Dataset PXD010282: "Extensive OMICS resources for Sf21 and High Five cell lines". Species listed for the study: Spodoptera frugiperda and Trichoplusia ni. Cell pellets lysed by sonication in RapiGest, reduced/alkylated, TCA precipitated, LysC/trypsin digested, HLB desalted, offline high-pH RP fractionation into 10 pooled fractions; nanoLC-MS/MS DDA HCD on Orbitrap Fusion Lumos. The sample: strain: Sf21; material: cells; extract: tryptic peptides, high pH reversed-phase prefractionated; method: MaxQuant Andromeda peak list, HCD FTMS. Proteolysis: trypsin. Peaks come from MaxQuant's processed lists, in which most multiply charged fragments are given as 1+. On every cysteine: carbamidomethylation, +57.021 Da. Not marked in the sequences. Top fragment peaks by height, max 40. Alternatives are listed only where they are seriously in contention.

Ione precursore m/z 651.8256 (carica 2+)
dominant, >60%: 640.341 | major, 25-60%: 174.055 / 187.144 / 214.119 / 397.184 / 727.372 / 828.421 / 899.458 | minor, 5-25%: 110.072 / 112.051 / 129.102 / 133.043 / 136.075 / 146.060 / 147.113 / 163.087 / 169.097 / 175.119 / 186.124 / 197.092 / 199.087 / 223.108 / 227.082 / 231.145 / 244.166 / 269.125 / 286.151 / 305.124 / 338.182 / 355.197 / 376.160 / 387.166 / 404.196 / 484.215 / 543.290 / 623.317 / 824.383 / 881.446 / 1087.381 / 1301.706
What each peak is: 640.341 -> y6+, 828.421 -> y8+, 214.119 -> b2+, 899.458 -> y9+, 397.184 -> int. PGNQ, 727.372 -> y7+, 244.166 -> y2+, 305.124 -> int. NW[Trp->Kynurenin], 197.092 -> b2-NH3+, 623.317 -> y6-NH3+, 129.102 -> y1-H2O+, 387.166 -> b3-NH3+, 355.197 -> y3-NH3+, 376.160 -> int. NW[Trp->Kynurenin]A, 404.196 -> b3+, 269.125 -> int. PGN, 147.113 -> y1+, 186.124 -> a2+, 881.446 -> y9-H2O+, 543.290 -> y5+
Suggested sequence: VNW[Trp->Kynurenin]ATSPGNQPK (0.90)
Modified residues: oxidation to kynurenine on W3
Chemical formula: C56H87N17O19
Calculated monoisotopic mass: 1301.6364 Da
Precursor mass error: +0.2 ppm
Backbone bonds with an ion: 8 of 11
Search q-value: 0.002
Stretches of unproven order: V1-N2, G8-Q10